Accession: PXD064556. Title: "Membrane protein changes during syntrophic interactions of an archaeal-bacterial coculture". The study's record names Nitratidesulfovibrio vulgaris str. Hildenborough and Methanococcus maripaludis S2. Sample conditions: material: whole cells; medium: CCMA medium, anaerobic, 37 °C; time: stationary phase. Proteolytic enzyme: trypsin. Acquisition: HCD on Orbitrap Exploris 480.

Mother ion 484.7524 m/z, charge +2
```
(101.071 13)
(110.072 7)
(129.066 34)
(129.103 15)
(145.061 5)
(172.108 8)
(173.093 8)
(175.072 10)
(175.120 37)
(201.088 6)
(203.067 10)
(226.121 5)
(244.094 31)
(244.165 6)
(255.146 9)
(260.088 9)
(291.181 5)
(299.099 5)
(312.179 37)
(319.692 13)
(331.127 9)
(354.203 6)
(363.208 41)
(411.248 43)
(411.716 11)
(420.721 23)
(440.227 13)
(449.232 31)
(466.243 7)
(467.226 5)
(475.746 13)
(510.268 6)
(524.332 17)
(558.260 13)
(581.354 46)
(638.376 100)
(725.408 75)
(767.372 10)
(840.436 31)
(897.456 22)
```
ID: AGDSGGLVHR (99%)
Modified residues: none
Precursor mass error: +6.9 ppm
Cleavages seen: 9 of 9
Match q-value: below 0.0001
Source protein: TPR/GGDEF domain protein (DVU_2763, Q727U1)
Position in protein: 788-797
Organism: Nitratidesulfovibrio vulgaris
Stretches of unproven order: none
Assigned peaks: y6+ at 638.376, y7+ at 725.408, y5+ at 581.354, y3+ at 411.248, y7++ at 363.208, y2+ at 312.179, y1+ at 175.120, b2+ at 129.066, y9++ at 449.232, y8+ at 840.436, b3+ at 244.094, y8++ at 420.721, y9+ at 897.456, y4+ at 524.332, y6++ at 319.692, b7+ at 558.260, y9-H2O++ at 440.227, p-H2O++ at 475.746, a2+ at 101.071, y8-H2O++ at 411.716, int(DS-CO) at 175.072, int(DS) at 203.067, int(GDS) at 260.088, b4+ at 331.127, Imm-H at 110.072, y7-H2O++ at 354.203, y5++ at 291.181, int(SG) at 145.061